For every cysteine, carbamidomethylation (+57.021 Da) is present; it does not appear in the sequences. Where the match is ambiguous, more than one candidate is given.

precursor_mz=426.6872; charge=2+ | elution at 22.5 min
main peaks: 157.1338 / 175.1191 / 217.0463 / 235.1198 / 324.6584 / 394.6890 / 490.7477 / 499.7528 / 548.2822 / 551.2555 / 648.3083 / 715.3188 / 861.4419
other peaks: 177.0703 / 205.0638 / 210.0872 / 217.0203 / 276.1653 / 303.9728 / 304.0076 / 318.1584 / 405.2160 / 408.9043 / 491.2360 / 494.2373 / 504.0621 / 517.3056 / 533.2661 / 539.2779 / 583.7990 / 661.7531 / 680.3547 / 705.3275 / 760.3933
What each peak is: y1 175.12, a2 177.07, b2 205.06, y6^2 324.66, prec-CH4SO^2 394.69, y4 494.24, y5 551.26, y6 648.31, y7 705.33
Candidates:
1. M(+15.99)GPGGFDR (prob. 99%)
Modified residues: oxidation on M1; Precursor mass error: +0.3 ppm; Explained intensity: 33%; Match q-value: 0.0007; Protein's organism: Danio rerio; Precursor neutral mass: 851.360 Da

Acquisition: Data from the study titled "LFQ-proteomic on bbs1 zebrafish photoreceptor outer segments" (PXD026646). Sample source (organism): Danio rerio. Cleavage enzyme: trypsin. MS instrument: Q Exactive HF | fragmentation: HCD.